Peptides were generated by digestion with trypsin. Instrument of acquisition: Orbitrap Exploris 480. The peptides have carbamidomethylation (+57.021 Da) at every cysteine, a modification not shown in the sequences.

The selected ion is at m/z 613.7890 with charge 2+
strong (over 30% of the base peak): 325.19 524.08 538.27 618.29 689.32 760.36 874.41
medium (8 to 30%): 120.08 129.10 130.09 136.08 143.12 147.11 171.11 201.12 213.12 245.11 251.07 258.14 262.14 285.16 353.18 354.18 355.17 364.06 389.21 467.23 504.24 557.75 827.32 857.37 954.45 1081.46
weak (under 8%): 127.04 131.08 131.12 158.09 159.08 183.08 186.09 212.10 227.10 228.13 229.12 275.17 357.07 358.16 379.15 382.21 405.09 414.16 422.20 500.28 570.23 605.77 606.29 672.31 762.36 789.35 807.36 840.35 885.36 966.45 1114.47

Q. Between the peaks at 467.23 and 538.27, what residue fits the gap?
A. The gap amounts to 71.04; the matching residue is alanine (A) at residue mass 71.04.

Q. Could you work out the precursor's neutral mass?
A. The value is 1225.563 Da, the product of (m/z − 1.00728) and 2.

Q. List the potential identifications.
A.
  [Gln->pyro-Glu]-QAGLNAANDNQK, 0.99

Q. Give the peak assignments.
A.
ion	m/z
y1	147.11
y2	275.17
y3	389.21
y4	504.24
y5	618.29
y6	689.32
y7	760.36
y8	874.41
b2	183.08
b4	353.18
b5	467.23
b6	538.27
y1-H2O	129.10
y1-NH3	130.09
y2-NH3	258.14
y8-NH3	857.37
a3	212.10
a4	325.19
internal GLN	285.16

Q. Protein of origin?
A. Dipeptidyl peptidase 3 (AO090023000980, Q2UG48, Aspergillus oryzae), residues 266 to 277.

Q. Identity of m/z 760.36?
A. The peak at m/z 760.36 is assigned to y7, which represents the last 7 residues (AANDNQK), charge 1+.

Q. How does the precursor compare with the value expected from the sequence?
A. Taking 613.7916 as the calculated m/z, the error equals -4.3 ppm.